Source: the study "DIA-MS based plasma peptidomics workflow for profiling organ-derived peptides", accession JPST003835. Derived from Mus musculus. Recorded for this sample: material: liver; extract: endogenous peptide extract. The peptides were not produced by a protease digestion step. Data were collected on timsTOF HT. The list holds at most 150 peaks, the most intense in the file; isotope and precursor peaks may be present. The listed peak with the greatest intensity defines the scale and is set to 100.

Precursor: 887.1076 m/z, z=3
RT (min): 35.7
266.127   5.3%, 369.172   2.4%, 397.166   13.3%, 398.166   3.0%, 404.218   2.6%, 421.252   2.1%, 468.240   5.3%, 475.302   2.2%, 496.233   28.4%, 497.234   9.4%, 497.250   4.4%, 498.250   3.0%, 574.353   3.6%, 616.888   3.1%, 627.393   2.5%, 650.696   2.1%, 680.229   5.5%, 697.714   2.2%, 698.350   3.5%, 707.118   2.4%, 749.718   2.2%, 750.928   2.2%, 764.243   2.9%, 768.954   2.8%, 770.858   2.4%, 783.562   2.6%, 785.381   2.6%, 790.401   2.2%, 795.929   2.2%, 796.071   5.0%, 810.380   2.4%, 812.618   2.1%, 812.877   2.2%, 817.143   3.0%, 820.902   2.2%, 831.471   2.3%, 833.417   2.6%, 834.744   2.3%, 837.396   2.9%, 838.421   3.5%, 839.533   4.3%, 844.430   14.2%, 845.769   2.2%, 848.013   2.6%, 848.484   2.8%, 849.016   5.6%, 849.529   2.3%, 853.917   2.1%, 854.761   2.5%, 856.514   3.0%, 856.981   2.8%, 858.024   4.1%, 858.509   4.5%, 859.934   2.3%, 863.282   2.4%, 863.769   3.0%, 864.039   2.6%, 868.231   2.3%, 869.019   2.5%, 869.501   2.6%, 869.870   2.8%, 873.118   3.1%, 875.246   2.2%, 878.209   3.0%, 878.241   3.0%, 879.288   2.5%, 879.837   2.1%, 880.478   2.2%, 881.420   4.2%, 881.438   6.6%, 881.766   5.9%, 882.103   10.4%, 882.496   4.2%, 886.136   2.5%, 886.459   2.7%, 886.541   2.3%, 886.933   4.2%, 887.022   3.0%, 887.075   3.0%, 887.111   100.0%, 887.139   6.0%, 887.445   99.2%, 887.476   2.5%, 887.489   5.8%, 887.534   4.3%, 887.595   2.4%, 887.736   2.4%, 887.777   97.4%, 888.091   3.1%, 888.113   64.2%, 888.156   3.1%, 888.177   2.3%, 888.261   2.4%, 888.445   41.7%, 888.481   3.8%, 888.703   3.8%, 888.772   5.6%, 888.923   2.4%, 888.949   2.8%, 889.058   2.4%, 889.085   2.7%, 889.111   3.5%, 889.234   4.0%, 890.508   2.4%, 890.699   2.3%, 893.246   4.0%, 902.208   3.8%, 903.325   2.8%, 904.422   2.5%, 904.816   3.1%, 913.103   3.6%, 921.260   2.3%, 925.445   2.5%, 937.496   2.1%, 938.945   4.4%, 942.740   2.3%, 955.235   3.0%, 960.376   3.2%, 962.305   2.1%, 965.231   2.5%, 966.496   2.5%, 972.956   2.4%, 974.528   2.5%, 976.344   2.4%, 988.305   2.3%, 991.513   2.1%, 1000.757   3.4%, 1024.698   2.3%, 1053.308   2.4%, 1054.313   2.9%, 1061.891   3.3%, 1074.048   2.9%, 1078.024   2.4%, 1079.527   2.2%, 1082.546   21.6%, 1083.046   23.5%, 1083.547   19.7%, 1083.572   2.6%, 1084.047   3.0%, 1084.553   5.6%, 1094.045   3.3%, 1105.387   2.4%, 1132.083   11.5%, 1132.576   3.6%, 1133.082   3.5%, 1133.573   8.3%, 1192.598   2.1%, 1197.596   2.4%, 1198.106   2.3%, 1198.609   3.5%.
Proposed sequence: AGHMVPSDQGEMALKMMKLVTKQE (confidence 60%); alternatively something else (confidence 40%)
Precursor neutral mass: 2658.301 Da
Assigned peaks: [(887.111, "prec^3"), (887.445, "prec^3+i"), (496.233, "b5"), (1083.046, "y19^2+i"), (1082.546, "y19^2"), (1083.547, "y19^2+2i"), (397.166, "b4"), (1132.083, "y20^2"), (882.103, "prec-NH3^3+2i"), (497.234, "b5+i"), (881.438, "prec-NH3^3"), (881.766, "prec-NH3^3+i"), (266.127, "b3"), (468.240, "a5"), (1132.576, "y20^2+i"), (1133.082, "y20^2+2i"), (1198.609, "y21^2+2i"), (1084.047, "y19^2+3i"), (398.166, "b4+i"), (1074.048, "y19-NH3^2"), (404.218, "y3"), (1197.596, "y21^2"), (369.172, "a4"), (1078.024, "b20^2"), (1198.106, "y21^2+i"), (1192.598, "b22^2")]